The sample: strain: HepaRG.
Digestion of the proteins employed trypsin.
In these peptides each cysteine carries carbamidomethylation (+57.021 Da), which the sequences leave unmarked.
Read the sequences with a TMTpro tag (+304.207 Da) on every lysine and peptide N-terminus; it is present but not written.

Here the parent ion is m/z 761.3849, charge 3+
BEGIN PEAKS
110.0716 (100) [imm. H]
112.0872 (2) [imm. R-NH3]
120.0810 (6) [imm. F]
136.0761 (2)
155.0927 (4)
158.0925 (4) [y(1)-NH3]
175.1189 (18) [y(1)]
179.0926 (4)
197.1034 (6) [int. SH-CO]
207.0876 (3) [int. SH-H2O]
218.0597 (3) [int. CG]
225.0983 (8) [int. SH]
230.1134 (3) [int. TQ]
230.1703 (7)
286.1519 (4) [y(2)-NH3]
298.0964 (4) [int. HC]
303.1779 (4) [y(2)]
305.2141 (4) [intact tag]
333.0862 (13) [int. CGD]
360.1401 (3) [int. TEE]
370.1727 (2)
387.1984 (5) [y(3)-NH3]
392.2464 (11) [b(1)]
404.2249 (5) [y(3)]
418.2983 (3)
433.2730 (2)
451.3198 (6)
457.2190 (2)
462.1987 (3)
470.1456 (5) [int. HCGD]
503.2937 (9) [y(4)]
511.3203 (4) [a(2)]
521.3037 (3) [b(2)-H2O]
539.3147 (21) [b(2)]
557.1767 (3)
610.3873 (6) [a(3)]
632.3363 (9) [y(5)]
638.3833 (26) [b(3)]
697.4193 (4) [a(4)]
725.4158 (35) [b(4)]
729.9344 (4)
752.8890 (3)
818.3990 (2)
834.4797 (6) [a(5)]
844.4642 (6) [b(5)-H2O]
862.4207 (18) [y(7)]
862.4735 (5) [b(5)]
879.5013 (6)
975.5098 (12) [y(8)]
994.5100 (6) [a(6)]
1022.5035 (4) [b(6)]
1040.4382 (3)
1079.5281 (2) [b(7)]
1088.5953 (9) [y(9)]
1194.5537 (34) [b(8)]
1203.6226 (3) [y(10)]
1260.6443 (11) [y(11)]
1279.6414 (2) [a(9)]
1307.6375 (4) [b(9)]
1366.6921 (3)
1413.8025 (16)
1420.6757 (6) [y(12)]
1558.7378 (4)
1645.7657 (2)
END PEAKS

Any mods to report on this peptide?
No, none.

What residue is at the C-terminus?
Residue: arginine (R).

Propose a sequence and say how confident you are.
SFVSHCGDLLTEEVTQR, probability 99%

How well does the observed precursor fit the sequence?
Error in ppm: -0.2 (calculated m/z 761.3851).